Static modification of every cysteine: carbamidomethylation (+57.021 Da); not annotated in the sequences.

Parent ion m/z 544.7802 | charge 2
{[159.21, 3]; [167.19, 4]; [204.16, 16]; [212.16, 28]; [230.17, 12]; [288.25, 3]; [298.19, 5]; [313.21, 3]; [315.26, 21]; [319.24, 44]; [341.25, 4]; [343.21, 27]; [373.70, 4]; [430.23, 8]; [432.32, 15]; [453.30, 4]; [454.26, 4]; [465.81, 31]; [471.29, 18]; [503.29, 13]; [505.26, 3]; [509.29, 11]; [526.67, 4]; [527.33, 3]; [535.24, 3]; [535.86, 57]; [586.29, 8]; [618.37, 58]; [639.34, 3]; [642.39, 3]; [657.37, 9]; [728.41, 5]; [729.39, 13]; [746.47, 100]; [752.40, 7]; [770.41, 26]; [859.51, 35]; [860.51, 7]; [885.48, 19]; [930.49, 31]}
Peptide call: ASALQDAIDGK (almost certain, 99%)
PTMs: none
Intensity explained: 94%
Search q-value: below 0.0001
Organism: Prymnesium parvum
Neutral mass: 1087.546 Da
Order taken from the database: G10-K11
Annotated peaks:
204.16	y2+
319.24	y3+
432.32	y4+
503.29	y5+
618.37	y6+
746.47	y7+
373.70	y7++
859.51	y8+
430.23	y8++
930.49	y9+
465.81	y9++
509.29	y10++
159.21	b2+
230.17	b3+
343.21	b4+
471.29	b5+
586.29	b6+
657.37	b7+
770.41	b8+
885.48	b9+
728.41	y7-H2O+
729.39	y7-NH3+
212.16	b3-H2O+
453.30	b5-H2O+
639.34	b7-H2O+
752.40	b8-H2O+
315.26	a4+
535.86	p-H2O++
860.51	y8+ M+1

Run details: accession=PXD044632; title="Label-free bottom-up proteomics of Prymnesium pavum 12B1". Organism: Prymnesium parvum. The sample: strain: 12B1; material: lyophilized cell pellet; extract: tryptic peptides (urea/SDS lysate). Proteolytic enzyme: trypsin. Spectra were recorded on Orbitrap Fusion using CID fragmentation. Fragment tolerance: 0.5 m/z.